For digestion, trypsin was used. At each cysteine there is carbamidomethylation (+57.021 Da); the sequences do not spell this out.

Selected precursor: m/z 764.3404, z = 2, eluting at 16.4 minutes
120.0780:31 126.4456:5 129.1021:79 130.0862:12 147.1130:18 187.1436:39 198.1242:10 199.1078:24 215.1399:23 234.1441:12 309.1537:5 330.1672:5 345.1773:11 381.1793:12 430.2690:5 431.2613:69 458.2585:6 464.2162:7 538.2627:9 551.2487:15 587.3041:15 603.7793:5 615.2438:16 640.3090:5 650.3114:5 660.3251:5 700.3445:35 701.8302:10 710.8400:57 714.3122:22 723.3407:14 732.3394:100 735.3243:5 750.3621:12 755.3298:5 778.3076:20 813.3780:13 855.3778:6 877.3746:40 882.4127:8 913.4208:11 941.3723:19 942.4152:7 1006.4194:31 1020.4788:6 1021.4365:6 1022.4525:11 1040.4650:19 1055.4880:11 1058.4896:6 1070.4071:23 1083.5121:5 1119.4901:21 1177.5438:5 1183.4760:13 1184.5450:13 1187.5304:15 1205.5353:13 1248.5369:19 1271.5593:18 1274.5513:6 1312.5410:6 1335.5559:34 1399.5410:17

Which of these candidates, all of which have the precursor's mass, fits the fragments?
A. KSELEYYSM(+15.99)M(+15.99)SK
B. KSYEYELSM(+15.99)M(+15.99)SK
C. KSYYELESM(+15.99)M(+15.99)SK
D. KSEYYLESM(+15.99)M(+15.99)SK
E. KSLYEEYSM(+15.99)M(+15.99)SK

Answer: A, KSELEYYSM(+15.99)M(+15.99)SK. Compare the matched b and y ions: 13 for A, 6 for B, 6 for C, 7 for D and 8 for E.

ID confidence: secure, 99%
Fragment assignments:
mz,ion
129.1021,y1-H2O
130.0862,y1-NH3
147.1130,y1
198.1242,b2-H2O
199.1078,b2-NH3
234.1441,y2
330.1672,int(SEL)
345.1773,b3
381.1793,y3
458.2585,b4
464.2162,y4-CH4SO
551.2487,y5-CH4SO
587.3041,b5
615.2438,y5
714.3122,y6-CH4SO
732.3394,precursor-CH4SO(2+)
750.3621,b6
755.3298,precursor-H2O(2+)
778.3076,y6
877.3746,y7-CH4SO
913.4208,b7
941.3723,y7
1006.4194,y8-CH4SO
1070.4071,y8
1248.5369,y10-CH4SO
1312.5410,y10